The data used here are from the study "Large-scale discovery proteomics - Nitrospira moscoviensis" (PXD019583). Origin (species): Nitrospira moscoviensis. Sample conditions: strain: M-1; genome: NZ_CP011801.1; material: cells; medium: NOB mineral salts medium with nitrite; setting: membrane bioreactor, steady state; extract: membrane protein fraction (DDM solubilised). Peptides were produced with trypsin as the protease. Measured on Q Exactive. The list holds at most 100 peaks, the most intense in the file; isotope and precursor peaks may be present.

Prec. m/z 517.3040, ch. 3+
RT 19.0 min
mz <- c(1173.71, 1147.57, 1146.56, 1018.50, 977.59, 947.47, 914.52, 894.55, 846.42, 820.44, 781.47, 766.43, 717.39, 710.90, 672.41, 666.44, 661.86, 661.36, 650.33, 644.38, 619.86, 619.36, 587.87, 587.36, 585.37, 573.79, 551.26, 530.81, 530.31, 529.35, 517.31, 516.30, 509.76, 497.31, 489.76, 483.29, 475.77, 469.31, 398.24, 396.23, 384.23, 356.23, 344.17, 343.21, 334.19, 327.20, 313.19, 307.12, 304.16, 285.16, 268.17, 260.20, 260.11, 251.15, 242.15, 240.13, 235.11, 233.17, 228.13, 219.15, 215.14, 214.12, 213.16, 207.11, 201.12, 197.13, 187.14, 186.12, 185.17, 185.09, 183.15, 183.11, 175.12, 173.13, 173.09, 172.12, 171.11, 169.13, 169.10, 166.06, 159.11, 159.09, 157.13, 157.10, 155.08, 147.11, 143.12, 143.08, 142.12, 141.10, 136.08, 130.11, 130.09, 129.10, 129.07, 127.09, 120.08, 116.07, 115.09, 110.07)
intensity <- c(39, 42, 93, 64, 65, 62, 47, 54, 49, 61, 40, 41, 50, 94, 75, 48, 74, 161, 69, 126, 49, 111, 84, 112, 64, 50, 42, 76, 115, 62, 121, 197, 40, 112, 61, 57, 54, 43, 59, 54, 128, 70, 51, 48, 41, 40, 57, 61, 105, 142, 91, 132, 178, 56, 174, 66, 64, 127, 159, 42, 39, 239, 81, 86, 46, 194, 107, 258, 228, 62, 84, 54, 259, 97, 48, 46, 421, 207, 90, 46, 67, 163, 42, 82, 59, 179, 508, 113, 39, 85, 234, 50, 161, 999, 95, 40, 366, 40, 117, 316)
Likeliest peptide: VAAAPVM[Oxidation]LDRLHLK
Confidence in the match: 0.99
Not ruled out: none close
Elemental formula: C69H120N20O18S
Monoisotopic mass: 1548.8810 Da
Precursor mass error: +5.9 ppm
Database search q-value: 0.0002
Order taken from the database: V1-A2, P5-M7, R10-H12
Matched peaks: 147.11 y1, 260.20 y2, 666.44 y5, 781.47 y6, 894.55 y7, 619.36 y10²⁺, 171.11 b2, 242.15 b3, 313.19 b4, 129.10 y1-H2O, 130.09 y1-NH3, 977.59 y8-CH4SO, 1173.71 y10-CH4SO, 587.36 y10-CH4SO²⁺, 143.12 a2, 214.12 AAA internal, 240.13 AAP internal, 268.17 APV internal, 344.17 PVM[Oxidation] internal, 110.07 imm(H), 130.11 y1-H2O M+1, 172.12 b2 M+1, 587.87 y10-CH4SO²⁺ M+1, 619.86 y10²⁺ M+1